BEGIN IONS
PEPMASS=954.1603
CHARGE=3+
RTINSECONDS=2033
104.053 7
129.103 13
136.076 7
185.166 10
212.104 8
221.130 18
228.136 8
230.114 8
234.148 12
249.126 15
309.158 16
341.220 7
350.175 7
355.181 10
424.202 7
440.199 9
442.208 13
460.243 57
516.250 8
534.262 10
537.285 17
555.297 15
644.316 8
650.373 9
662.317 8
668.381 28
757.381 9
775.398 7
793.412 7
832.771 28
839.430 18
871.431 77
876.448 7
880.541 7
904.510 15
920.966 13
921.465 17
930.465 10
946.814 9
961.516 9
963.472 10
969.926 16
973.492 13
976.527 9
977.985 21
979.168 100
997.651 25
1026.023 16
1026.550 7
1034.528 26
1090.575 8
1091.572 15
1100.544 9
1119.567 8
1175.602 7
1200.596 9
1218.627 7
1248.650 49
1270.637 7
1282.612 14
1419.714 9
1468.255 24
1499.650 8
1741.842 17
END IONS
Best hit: TFTTTQILNVPNLM(+15.99)GLHSLSTDPESK
Confidence: 90%
Calculated monoisotopic mass: 2859.4324 Da; Matched intensity: 42%; Protein: Cytochrome-c oxidase (DEACI_0711, A0A8S0WEF1); Protein's organism: Acididesulfobacillus acetoxydans; Measured neutral mass: 2859.459 Da; Order taken from the database: T1-F2, T4-I7, P11-M14, G15-L16, L19-D22, P23-E24, S25-K26
Matched peaks:
* 104.053 = immonium M
* 129.103 = y1-18
* 221.130 = a2
* 234.148 = y2
* 249.126 = b2
* 341.220 = int. ILN
* 350.175 = b3
* 460.243 = y4
* 534.262 = b5-18
* 662.317 = b6-18
* 757.381 = y14-17(2+)
* 775.398 = b7-18
* 793.412 = b7
* 839.430 = y16-64(2+)
* 871.431 = y16(2+)
* 876.448 = y8
* 920.966 = y17(2+)
* 921.465 = y17(2+)+i
* 963.472 = y9
* 977.985 = y18(2+)
* 1026.023 = y19-17(2+)
* 1034.528 = y19(2+)
* 1100.544 = y10
* 1270.637 = y12
* 1741.842 = y16

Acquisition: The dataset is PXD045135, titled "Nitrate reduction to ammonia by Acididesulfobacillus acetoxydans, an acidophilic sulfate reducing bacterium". The sample was sourced from Acididesulfobacillus acetoxydans. Protease used: trypsin. Recorded with HCD fragmentation (instrument: Orbitrap Exploris 480).